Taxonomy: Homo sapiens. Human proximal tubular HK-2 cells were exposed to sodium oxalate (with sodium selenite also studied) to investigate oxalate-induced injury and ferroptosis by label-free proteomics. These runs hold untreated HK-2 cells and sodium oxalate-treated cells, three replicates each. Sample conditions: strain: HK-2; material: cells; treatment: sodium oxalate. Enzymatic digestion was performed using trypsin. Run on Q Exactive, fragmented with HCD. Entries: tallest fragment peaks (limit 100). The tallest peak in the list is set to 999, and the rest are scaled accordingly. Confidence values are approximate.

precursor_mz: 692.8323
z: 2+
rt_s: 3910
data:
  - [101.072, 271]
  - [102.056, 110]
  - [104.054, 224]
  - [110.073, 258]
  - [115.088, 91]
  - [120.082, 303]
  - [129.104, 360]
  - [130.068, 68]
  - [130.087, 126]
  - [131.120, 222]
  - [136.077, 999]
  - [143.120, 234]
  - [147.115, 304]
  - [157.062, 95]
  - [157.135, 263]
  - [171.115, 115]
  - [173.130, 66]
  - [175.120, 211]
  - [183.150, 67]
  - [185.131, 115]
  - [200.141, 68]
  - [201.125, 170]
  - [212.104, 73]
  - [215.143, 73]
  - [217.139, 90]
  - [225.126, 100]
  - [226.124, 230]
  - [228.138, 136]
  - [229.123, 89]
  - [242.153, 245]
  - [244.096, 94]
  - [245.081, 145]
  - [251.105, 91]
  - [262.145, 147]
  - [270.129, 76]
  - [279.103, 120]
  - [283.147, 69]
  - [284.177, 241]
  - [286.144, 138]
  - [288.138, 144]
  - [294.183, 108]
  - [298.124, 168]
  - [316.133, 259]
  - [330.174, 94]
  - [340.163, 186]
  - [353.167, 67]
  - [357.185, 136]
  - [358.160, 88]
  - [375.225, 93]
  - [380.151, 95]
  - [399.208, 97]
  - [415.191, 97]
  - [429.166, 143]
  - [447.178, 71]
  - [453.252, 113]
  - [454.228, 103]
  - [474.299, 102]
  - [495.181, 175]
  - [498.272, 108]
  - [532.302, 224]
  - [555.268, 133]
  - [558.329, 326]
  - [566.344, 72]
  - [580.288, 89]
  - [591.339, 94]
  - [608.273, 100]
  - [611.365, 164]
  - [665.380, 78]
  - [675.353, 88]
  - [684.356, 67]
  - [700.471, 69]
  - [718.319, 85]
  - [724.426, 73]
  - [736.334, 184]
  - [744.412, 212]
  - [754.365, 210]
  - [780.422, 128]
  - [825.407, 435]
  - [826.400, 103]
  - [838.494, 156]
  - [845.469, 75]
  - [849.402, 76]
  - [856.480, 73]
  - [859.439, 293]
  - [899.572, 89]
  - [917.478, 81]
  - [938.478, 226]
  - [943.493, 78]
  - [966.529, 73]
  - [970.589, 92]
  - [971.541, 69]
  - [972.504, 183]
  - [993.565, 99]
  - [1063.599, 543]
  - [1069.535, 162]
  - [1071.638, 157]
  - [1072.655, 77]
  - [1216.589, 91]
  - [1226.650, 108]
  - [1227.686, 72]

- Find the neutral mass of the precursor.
  That works out to 1383.650 Da: (m/z − 1.00728) × 2.

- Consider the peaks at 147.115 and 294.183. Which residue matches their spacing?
  Observed difference: 147.068. Matching residue: phenylalanine (F). Residue mass: 147.068.

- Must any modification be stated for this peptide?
  Yes, this peptide carries carbamidomethylation on C9.

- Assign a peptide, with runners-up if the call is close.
  EWMIAAQTC(cam)FK
Conf.: high, 99%

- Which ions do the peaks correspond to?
  y1 = 147.115 | y2 = 294.183 | y4 = 555.268 | y6 = 754.365 | y7 = 825.407 | y9 = 1069.535 | b2 = 316.133 | b3 = 447.178 | y1-H2O = 129.104 | y1-NH3 = 130.087 | b2-H2O = 298.124 | b3-H2O = 429.166 | a1 = 102.056 | a2 = 288.138 | Imm-Q = 101.072 | Imm-M = 104.054 | Imm-F = 120.082

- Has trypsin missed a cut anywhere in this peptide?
  Missed sites: 0.